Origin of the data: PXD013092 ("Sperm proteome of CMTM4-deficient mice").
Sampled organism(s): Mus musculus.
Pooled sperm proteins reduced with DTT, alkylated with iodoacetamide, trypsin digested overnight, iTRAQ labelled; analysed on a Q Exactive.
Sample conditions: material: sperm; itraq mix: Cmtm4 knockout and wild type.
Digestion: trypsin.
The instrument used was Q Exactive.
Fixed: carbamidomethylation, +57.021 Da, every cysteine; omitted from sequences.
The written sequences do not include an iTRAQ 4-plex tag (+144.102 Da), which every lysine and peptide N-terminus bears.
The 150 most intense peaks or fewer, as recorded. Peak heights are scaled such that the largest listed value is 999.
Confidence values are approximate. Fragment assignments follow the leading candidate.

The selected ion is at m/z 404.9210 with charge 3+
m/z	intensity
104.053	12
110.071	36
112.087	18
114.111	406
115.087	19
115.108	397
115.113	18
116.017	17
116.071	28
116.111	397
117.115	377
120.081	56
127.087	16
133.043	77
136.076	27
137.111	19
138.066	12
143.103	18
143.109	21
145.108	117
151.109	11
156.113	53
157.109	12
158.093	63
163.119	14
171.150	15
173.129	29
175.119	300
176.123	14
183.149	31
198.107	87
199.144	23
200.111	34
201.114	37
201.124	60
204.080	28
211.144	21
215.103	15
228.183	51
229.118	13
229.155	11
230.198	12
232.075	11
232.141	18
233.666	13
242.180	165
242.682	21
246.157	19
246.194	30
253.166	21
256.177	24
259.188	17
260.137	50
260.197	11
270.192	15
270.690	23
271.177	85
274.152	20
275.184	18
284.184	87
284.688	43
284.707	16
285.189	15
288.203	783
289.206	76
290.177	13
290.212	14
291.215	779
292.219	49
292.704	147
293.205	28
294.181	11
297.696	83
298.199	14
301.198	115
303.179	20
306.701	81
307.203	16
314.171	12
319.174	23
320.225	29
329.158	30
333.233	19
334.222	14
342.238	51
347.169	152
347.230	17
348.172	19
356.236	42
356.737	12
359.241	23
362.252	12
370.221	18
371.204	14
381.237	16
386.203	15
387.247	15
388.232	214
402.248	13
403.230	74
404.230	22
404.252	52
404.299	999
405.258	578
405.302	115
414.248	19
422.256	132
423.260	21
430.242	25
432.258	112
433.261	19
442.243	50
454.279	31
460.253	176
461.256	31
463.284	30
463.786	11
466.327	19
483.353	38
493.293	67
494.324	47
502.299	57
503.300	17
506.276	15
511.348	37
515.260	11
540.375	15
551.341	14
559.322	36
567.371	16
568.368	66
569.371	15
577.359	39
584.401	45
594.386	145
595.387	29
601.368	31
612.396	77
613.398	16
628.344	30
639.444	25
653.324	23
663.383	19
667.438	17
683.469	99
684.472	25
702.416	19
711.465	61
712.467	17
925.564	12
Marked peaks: y1 = 175.119, y2 = 288.203, y3 = 403.230, y4 = 502.299, y5 = 601.368, y6 = 702.416, b1++ = 151.109, b3 = 511.348, b3++ = 256.177, b4 = 612.396, b4++ = 306.701, b5 = 711.465, b5++ = 356.236, b7 = 925.564, b7++ = 463.284, y1-H2O = 157.109, y1-NH3 = 158.093, y2-H2O = 270.192, y2-NH3 = 271.177, y3-NH3 = 386.203, b2-NH3 = 381.237, b3-NH3 = 494.324, b4-H2O = 594.386, b4-H2O++ = 297.696, b5-H2O++ = 347.230, b7-H2O++ = 454.279, a3 = 483.353, a4 = 584.401, a5 = 683.469, internal-VVD = 314.171, imm(R-NH3) = 112.087, whole tag = 145.108, tag reporter = 114.111, tag reporter = 115.108, tag reporter = 115.113, tag reporter = 116.111, tag reporter = 117.115, y1 M+1 = 176.123, y2 M+1 = 289.206, y2 M+2 = 290.212, b4-H2O++ M+1 = 298.199, b4++ M+1 = 307.203, b5++ M+1 = 356.737, y3 M+1 = 404.230, b7++ M+1 = 463.786, y4 M+1 = 503.300, b4-H2O M+1 = 595.387, b4 M+1 = 613.398, a5 M+1 = 684.472, b5 M+1 = 712.467
Best candidate: RPLTVVDIR [99%]
Calculated mass: 1211.7472 Da
Matched intensity: 42%
Protein: Cilia- and flagella-associated protein 77 (Cfap77, A0A087WRI3)
Residues whose order the peaks leave open: P2-L3